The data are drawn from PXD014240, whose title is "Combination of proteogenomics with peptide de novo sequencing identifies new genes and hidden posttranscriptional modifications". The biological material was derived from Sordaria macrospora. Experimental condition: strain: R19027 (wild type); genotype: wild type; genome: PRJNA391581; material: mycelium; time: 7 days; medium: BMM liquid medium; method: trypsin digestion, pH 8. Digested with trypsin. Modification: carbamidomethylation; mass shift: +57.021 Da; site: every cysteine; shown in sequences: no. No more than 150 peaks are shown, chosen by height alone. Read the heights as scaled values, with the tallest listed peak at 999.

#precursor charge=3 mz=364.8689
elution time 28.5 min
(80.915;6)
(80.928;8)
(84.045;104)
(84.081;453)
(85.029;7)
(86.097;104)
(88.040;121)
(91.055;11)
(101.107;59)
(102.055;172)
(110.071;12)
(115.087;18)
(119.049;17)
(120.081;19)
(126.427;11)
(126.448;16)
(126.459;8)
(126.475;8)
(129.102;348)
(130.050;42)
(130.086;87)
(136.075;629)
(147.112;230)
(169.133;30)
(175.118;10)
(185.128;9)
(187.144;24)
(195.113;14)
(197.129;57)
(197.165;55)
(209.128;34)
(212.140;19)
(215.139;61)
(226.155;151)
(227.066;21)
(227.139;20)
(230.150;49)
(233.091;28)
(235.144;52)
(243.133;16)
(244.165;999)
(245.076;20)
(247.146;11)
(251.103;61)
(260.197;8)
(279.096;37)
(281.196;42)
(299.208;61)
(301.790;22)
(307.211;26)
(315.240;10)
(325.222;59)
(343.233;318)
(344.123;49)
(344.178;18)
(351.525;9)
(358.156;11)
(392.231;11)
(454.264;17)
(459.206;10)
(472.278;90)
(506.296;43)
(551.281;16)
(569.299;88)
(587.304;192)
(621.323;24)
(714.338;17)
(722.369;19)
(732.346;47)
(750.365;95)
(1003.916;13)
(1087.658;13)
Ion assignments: 147.112 [y1 +K], 244.165 [y2 +P], 506.296 [y4 +YV], 621.323 [y5 +D], 230.150 [b2 +KT], 343.233 [b3 +L], 472.278 [b4 +E], 587.304 [b5 +D], 750.365 [b6 +Y], 129.102 [y1-H2O], 130.086 [y1-NH3], 226.155 [y2-H2O], 227.139 [y2-NH3], 212.140 [b2-H2O], 325.222 [b3-H2O], 454.264 [b4-H2O], 101.107 [a1], 315.240 [a3], 722.369 [a6], 169.133 [int VP-CO], 187.144 [int TL-CO], 197.129 [int VP], 215.139 [int TL], 227.066 [int ED-H2O], 243.133 [int LE], 245.076 [int ED], 251.103 [int DY-CO], 279.096 [int DY], 344.178 [int TLE], 459.206 [int TLED], 84.045 [imm E-H2O], 84.081 [imm K-NH3], 86.097 [imm L/I], 88.040 [imm D], 102.055 [imm E], 136.075 [imm Y]
Peptide: KTLEDYVPK
Reliability: 0.99
Close rivals: -
Error: -1.3 ppm; From protein: CFEM domain-containing protein (SMACR_09018, A0A8S9A0V9); Residues: 19-27; Peptide ends: one end was not made by the enzyme